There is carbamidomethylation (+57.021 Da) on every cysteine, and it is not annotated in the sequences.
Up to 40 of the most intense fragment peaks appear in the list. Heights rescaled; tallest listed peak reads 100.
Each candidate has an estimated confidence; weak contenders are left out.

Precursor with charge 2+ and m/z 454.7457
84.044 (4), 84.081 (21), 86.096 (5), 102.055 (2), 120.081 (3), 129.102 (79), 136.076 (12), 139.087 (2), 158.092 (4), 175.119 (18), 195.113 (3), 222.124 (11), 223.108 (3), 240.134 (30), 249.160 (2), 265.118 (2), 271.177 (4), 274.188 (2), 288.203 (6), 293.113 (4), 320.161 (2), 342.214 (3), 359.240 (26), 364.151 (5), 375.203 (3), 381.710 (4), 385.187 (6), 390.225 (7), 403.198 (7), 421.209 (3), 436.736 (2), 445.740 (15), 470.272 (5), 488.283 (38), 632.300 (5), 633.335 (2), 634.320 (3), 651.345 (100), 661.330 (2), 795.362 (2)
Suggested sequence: EKYEALR
Match confidence: 99%
Alternatives: none in contention
Calculated monoisotopic mass: 907.4763 Da
Precursor error: +0.6 ppm
Bonds covered: 6 of 6
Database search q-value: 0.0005
Precursor neutral mass: 907.477 Da
What each peak is: 175.119: y1, 288.203: y2, 359.240: y3, 488.283: y4, 651.345: y5, 390.225: y6^2, 421.209: b3, 158.092: y1-NH3, 271.177: y2-NH3, 342.214: y3-NH3, 470.272: y4-H2O, 633.335: y5-H2O, 634.320: y5-NH3, 381.710: y6-NH3^2, 240.134: b2-H2O, 403.198: b3-H2O, 102.055: a1, 445.740: parent-H2O^2, 265.118: internal YE-CO, 293.113: internal YE, 364.151: internal YEA, 84.044: immonium E-H2O, 84.081: immonium K-NH3, 86.096: immonium L/I, 136.076: immonium Y

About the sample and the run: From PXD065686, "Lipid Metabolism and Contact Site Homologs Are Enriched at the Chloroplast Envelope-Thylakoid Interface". Species of origin: Lathyrus oleraceus. The study asks how lipids move from the chloroplast envelope to the thylakoid membrane, testing for direct membrane contacts. Pea chloroplast membranes were split into inner envelope and thylakoid fractions and then separated on continuous sucrose gradients. Serial gradient fractions were profiled by proteomics to find proteins enriched in an intermediate-density membrane population. Experimental condition: material: chloroplast membrane fraction; extract: sucrose gradient membrane fraction, in-gel tryptic digest. The proteins were cleaved with trypsin. The mass spectrometer was Orbitrap Eclipse.